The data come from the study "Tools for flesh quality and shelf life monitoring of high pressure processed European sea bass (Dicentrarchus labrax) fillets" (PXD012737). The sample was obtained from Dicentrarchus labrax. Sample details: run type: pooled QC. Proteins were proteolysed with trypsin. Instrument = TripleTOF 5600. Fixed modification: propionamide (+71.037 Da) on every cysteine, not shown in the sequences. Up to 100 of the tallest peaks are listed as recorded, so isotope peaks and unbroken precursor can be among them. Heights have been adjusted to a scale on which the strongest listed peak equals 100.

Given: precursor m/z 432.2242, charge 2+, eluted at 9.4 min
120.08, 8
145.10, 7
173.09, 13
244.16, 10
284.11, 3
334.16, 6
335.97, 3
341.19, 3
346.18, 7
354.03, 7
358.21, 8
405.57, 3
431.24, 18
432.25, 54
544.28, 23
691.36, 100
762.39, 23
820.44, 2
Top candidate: TAFWNPK
Confidence in the match: 0.99
PTMs: none
Elemental formula: C42H58N10O10
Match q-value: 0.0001
Protein's organism: Dicentrarchus labrax
Order not fixed by the main ion series: P6-K7
Identified fragments:
  120.08 imm(F)
  173.09 b2
  244.16 y2
  341.19 y3-NH3
  346.18 y5++
  358.21 y3
  544.28 y4
  691.36 y5
  762.39 y6